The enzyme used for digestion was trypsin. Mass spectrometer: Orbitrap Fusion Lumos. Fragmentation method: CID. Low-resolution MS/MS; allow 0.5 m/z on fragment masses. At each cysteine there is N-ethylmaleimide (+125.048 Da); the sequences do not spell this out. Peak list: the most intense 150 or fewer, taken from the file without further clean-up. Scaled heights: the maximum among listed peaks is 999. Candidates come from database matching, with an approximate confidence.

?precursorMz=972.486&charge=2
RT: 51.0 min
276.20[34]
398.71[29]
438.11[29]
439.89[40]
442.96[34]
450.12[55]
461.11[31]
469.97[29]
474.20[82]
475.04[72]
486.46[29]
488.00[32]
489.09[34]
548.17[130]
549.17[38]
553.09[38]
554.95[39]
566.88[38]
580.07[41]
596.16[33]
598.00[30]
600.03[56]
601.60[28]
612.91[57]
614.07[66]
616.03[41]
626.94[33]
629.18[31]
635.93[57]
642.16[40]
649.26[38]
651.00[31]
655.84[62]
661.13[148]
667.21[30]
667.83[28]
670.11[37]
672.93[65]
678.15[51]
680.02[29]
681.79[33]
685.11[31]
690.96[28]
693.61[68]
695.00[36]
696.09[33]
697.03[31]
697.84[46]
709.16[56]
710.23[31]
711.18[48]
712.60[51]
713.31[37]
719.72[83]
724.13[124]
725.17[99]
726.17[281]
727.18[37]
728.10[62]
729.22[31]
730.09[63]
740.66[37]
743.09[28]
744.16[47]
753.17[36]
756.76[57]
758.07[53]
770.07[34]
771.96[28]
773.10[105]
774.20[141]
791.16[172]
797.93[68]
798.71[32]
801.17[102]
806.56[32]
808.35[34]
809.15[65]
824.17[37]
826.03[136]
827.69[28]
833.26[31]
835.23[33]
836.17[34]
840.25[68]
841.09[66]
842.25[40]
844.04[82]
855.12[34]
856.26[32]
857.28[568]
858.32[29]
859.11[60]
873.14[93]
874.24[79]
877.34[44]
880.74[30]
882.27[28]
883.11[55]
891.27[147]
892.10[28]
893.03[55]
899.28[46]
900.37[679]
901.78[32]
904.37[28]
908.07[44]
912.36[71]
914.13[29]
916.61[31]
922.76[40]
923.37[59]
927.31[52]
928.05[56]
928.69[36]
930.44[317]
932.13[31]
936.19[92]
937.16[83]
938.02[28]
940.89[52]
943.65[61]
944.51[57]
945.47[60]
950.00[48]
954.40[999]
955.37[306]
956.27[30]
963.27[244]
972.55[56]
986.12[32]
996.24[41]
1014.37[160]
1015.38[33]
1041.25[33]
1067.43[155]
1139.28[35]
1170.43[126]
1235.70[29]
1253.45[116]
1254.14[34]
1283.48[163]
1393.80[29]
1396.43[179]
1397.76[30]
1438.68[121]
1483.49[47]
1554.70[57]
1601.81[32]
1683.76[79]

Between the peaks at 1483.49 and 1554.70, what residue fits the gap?
The spacing comes out at 71.21. That corresponds to alanine (A), residue mass 71.04.

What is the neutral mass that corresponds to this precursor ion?
The m/z less the proton mass (1.00728), all multiplied by 2, is 1942.957 Da.

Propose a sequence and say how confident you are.
GSPTYGQWHGVILSAENK
Conf.: high, 99%

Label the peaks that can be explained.
y4 = 461.11; b5-18 = 488.00; y5 = 548.17; y5+i = 549.17; y6 = 661.13; y13(2+) = 719.72; y7 = 774.20; y14(2+) = 801.17; y8 = 873.14; b8 = 877.34; y16(2+) = 900.37; y9-18 = 912.36; y9 = 930.44; precursor-18(2+) = 963.27; b9-18 = 996.24; b9 = 1014.37; b9+i = 1015.38; y10 = 1067.43; b11 = 1170.43; y11 = 1253.45; b12 = 1283.48; b13 = 1396.43; y13 = 1438.68; b14 = 1483.49; b15 = 1554.70; y14 = 1601.81; b16 = 1683.76